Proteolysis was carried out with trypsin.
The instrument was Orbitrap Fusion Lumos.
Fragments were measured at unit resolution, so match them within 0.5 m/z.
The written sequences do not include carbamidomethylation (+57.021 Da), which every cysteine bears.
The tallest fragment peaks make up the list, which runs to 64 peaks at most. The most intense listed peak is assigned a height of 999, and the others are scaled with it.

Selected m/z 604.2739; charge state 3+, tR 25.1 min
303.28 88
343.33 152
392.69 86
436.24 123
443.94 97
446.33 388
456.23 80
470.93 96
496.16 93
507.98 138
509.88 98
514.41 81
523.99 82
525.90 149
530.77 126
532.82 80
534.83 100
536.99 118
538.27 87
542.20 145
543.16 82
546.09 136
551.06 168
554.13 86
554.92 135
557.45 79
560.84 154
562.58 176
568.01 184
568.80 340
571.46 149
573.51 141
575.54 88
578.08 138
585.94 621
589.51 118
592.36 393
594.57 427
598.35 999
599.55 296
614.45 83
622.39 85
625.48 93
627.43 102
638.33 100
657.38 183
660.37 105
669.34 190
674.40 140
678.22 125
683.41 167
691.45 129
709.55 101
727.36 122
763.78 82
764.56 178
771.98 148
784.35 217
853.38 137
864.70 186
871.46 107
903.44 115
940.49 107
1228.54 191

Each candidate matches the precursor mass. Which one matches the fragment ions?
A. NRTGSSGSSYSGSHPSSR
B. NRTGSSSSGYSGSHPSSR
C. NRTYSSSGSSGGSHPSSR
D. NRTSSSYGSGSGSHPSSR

C fits best. Matched b and y ions: 10 for A, 9 for B, 20 for C and 15 for D.

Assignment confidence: 0.99
What each peak is: 436.24 = y9(2+) | 446.33 = y4 | 470.93 = b9(2+) or y10-H2O(2+) | 514.41 = b10(2+) or y16(3+) | 571.46 = b12(2+) | 598.35 = prec-H2O(3+) | 622.39 = b5 | 683.41 = b14(2+) | 727.36 = y7 | 784.35 = y8 | 853.38 = b8 | 871.46 = y9 | 940.49 = b9 | 1228.54 = b13